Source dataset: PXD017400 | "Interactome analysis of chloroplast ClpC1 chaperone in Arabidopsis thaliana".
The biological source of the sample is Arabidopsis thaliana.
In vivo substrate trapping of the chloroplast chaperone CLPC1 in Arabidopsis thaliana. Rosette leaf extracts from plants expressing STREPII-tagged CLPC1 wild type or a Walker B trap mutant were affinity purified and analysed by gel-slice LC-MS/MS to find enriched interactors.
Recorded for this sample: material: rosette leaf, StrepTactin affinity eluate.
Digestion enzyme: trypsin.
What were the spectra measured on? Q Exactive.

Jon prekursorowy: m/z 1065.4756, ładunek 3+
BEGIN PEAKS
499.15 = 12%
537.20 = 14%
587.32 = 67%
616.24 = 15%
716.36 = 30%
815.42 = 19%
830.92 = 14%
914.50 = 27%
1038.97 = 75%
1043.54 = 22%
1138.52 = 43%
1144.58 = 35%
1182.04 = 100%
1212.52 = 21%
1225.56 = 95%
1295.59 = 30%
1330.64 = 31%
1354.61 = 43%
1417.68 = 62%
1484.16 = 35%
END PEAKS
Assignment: VEEEEESSTVNEGDDKSGETEVVEPSEVR
Assignment confidence: high, 99%
Modifications: none; Chemical formula: C128H204N34O61; Theoretical neutral mass: 3193.3906 Da; Error: +4.5 ppm; Matched intensity: 76%
Interpreted peaks:
y5	587.32
y6	716.36
y7	815.42
y8	914.50
y9	1043.54
y10	1144.58
y12	1330.64
y13	1417.68
y15^2+	830.92
y21^2+	1138.52
y22^2+	1182.04
y23^2+	1225.56
y25^2+	1354.61
b5	616.24